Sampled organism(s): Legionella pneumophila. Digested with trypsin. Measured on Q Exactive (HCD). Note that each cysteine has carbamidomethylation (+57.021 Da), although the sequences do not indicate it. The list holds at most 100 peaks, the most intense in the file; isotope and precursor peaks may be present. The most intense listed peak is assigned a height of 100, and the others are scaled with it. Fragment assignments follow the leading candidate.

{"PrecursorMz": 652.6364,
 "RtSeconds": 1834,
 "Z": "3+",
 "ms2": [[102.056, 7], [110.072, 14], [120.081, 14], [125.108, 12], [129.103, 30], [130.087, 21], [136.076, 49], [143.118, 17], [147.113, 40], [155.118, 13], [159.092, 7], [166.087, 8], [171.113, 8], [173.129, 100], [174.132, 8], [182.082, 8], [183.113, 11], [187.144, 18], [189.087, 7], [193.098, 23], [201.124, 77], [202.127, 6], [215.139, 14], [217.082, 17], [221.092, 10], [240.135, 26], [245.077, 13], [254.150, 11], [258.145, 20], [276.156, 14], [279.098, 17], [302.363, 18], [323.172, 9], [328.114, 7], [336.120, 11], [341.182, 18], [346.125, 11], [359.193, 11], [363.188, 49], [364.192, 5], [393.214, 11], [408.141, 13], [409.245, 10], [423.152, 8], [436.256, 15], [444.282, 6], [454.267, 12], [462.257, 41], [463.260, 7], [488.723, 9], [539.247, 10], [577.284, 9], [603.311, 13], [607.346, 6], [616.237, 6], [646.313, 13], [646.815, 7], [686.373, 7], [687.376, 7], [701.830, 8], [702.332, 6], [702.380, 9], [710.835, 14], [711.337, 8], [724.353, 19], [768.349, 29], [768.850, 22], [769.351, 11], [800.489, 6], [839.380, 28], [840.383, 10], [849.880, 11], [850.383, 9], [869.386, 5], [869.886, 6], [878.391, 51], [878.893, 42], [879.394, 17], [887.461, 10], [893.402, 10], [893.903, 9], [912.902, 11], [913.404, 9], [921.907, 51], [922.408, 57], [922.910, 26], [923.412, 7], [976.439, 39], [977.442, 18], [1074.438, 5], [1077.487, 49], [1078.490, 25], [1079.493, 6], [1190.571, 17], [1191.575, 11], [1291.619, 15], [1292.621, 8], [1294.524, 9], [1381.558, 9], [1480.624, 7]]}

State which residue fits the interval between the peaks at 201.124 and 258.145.
Spacing 57.021 -> glycine (G), residue mass 57.021.

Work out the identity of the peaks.
y1 +K at 147.113, y2 +E at 276.156, y3 +S at 363.188, y4 +V at 462.257, y5 +D at 577.284, y6 +F at 724.353, y7 +D at 839.380, y8 +H at 976.439, y8^2 at 488.723, y9 +T at 1077.487, y9^2 at 539.247, y10 +L at 1190.571, y11 +T at 1291.619, y11^2 at 646.313, y12^2 +E at 710.835, y13^2 +D at 768.349, y14^2 +Y at 849.880, y15^2 +G at 878.391, y16^2 +S at 921.907, b2 +LS at 201.124, b3 +G at 258.145, y1-H2O at 129.103, y1-NH3 at 130.087, y12-H2O^2 at 701.830, y15-H2O^2 at 869.386, y16-H2O^2 at 912.902, b2-H2O at 183.113, b3-H2O at 240.135, a2 at 173.129, int TL-CO at 187.144, int SE-CO at 189.087, int GY-CO at 193.098, int TL at 215.139, int SE at 217.082, int GY at 221.092, int DE at 245.077, int YD at 279.098, int DET-H2O at 328.114, int GYD at 336.120, int DET at 346.125, int YDE at 408.141, int SGYD at 423.152, imm(E) at 102.056, imm(H) at 110.072, imm(F) at 120.081, imm(Y) at 136.076, a2 M+1 at 174.132, b2 M+1 at 202.127, y3 M+1 at 364.192, y4 M+1 at 463.260, y11^2 M+1 at 646.815, y12-H2O^2 M+1 at 702.332, y12^2 M+1 at 711.337, y13^2 M+1 at 768.850, y13^2 M+2 at 769.351, y7 M+1 at 840.383, y14^2 M+1 at 850.383, y15-H2O^2 M+1 at 869.886, y15^2 M+1 at 878.893, y15^2 M+2 at 879.394, y16-H2O^2 M+1 at 913.404, y16^2 M+1 at 922.408, y16^2 M+2 at 922.910, y16^2 M+3 at 923.412, y8 M+1 at 977.442, y9 M+1 at 1078.490, y9 M+2 at 1079.493, y10 M+1 at 1191.575, y11 M+1 at 1292.621

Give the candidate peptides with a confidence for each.
1. LSGYDETLTHDFDVSEK (very strong, 99%)

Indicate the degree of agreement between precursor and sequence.
Theoretical m/z = 652.6338, thus error = +4.0 ppm.

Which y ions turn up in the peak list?
y1, y2, y3, y4, y5, y6, y7, y8, y9, y10, y11, y12, y13, y14, y15 and y16.

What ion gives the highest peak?
The signal at m/z 173.129 is annotated a2: the first 2 residues (LS), charge 1+, minus CO.

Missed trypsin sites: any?
None were missed.